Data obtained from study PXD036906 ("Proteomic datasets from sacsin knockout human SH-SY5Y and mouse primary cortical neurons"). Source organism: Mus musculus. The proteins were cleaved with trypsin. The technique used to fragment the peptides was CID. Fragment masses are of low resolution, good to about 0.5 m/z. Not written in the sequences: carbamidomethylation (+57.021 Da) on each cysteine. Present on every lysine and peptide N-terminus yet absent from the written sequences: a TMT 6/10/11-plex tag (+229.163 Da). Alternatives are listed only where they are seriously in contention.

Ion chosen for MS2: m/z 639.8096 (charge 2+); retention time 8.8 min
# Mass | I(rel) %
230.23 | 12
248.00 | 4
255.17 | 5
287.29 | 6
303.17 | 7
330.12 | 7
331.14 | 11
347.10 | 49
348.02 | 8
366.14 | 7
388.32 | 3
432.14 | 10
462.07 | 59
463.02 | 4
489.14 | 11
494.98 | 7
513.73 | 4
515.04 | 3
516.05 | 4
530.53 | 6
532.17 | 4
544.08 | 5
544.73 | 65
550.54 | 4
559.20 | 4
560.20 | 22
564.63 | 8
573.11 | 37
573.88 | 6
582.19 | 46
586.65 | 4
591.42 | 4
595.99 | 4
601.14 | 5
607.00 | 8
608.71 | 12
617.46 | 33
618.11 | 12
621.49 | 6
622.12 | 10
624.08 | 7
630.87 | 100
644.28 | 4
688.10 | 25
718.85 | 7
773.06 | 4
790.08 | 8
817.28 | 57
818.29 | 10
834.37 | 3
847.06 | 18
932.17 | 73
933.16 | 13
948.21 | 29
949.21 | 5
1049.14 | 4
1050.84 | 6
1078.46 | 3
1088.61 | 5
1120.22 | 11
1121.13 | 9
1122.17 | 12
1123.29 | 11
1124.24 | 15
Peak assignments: precursor-H2O^2+ 630.87, b7 932.17, b8^2+ 544.73, y4 462.07, b6 817.28, y3 347.10, y9 948.21, b5 688.10, b4 560.20, y8 847.06, b7 isotope 933.16, b1 331.14, b3 489.14, b2 432.14, b6 isotope 818.29, y7 790.08, a1 303.17, y3-NH3 330.12, y9 isotope 949.21, b8 1088.61, y4 isotope 463.02, a4 532.17
Candidate peptides:
* TTGAQEDRGD | 99%
PTMs: only the fixed ones | Formula: C47[13C]4H84N15[15N]O22 | Error: -0.3 ppm | Matched intensity: 61% | Backbone bonds with an ion: 8 of 9 | Observed mass: 1277.605 Da | Peptide ends: one end was not made by the enzyme | Residues the ladder does not order: G9-D10